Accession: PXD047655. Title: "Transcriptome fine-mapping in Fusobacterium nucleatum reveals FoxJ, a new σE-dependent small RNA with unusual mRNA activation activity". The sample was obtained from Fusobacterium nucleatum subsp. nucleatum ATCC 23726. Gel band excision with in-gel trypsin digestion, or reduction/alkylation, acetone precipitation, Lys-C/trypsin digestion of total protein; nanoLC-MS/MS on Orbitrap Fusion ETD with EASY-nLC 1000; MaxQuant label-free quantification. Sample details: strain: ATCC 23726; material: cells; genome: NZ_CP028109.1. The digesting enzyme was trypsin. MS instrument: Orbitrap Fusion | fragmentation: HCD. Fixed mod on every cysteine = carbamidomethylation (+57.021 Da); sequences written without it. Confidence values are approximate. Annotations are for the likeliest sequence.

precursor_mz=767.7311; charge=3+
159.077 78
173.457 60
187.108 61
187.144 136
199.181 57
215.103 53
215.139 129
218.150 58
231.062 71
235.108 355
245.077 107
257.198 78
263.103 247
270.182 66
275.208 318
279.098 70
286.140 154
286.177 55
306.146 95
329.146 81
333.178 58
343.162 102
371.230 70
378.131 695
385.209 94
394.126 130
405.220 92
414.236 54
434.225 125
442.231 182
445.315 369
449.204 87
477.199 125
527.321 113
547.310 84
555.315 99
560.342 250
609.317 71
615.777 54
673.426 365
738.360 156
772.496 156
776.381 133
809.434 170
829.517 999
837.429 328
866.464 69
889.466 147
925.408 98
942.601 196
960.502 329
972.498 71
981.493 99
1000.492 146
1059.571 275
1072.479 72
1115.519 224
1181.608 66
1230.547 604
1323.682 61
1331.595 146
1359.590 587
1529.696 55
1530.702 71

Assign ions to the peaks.
275.21 (y2+), 445.32 (y4+), 560.34 (y5+), 673.43 (y6+), 772.50 (y7+), 829.52 (y8+), 942.60 (y9+), 159.08 (b2+), 306.15 (b3+), 609.32 (b5+), 738.36 (b6+), 837.43 (b7+), 1000.49 (b8+), 1115.52 (b9+), 1230.55 (b10+), 615.78 (b10++), 1359.59 (b11+), 1529.70 (b13+), 257.20 (y2-H2O+), 527.32 (y10-H2O++), 809.43 (a7+), 972.50 (a8+), 1331.60 (a11+), 231.06 (internal-DD), 245.08 (internal-DE), 270.18 (internal-IGV), 279.10 (internal-YD), 286.14 (internal-IDG), 385.21 (internal-GVID), 394.13 (internal-YDD), 414.24 (internal-DGIK), 1530.70 (b13+ 13C)

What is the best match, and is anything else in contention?
1. TGFFREVYDDEIGVIDGIKK (99%)
Probably mixed in: DFDVVAINDLTDAK/2 at m/z 768.39, with 218.15 (y2+), 263.10 (b2+), 333.18 (y3+), 378.13 (b3+), 434.23 (y4+), 477.20 (b4+), 547.31 (y5+), 776.38 (y7+), 889.47 (y8+), 960.50 (y9+), 1059.57 (y10+)